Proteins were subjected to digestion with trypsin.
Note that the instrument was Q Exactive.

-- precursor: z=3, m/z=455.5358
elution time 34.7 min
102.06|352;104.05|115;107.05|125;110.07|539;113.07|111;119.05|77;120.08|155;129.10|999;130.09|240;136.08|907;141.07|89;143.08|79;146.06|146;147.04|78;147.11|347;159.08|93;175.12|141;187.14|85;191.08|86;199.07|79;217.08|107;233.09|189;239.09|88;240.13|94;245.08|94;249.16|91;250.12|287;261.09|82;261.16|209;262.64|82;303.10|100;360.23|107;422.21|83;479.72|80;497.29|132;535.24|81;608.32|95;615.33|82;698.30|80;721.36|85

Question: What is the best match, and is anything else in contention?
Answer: NYEDSMQHVNK (very strong)

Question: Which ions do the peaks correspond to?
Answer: 102.06 -> imm E, 104.05 -> imm M, 110.07 -> imm H, 129.10 -> y1-H2O, 130.09 -> y1-NH3, 136.08 -> imm Y, 147.11 -> y1, 217.08 -> internal-ED-CO, 245.08 -> internal-ED, 250.12 -> a2, 261.09 -> b2-NH3, 261.16 -> y2, 360.23 -> y3, 422.21 -> y7²⁺, 479.72 -> y8²⁺, 497.29 -> y4, 535.24 -> y9-H2O²⁺, 608.32 -> y5-NH3

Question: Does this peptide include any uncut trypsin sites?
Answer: None.

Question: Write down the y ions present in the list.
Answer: y1, y2, y3, y4, y7 and y8.

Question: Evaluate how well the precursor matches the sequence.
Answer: Theoretical m/z 455.5348; mass error +2.1 ppm.